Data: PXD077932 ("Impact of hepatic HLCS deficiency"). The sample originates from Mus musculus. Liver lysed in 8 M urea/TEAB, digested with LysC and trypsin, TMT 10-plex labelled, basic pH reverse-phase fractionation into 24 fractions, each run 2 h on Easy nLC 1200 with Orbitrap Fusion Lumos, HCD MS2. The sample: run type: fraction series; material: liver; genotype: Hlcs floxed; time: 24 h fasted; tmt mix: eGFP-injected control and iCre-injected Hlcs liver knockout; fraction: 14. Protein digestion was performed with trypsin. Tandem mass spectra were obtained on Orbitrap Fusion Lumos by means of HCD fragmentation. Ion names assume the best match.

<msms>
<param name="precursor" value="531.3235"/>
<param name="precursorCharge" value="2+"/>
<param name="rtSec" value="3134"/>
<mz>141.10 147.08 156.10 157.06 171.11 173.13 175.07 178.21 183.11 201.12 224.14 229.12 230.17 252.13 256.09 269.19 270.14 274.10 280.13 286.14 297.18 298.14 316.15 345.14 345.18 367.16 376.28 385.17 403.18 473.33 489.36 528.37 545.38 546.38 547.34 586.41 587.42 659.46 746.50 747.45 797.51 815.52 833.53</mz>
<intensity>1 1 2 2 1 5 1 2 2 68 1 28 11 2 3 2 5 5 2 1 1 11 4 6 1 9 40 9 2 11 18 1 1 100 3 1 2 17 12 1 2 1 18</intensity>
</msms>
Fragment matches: 376.28 = y(1) +K(tmt), 489.36 = y(2) +L, 546.38 = y(3) +G, 659.46 = y(4) +I, 746.50 = y(5) +S, 833.53 = y(6) +S, 229.12 = b(2) +DI, 316.15 = b(3) +S, 403.18 = b(4) +S, 528.37 = y(3)-H2O, 815.52 = y(6)-H2O, 298.14 = b(3)-H2O, 385.17 = b(4)-H2O, 201.12 = a(2), 147.08 = internal SS-CO, 157.06 = internal SS-H2O, 171.11 = internal IG, 175.07 = internal SS, 345.18 = internal SSIG, 230.17 = cleaved tag
Proposed peptide: DISSIGLK(tmt)
How sure: 99%
Precursor error: -0.6 ppm | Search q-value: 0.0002 | Residues the ladder does not order: D1-I2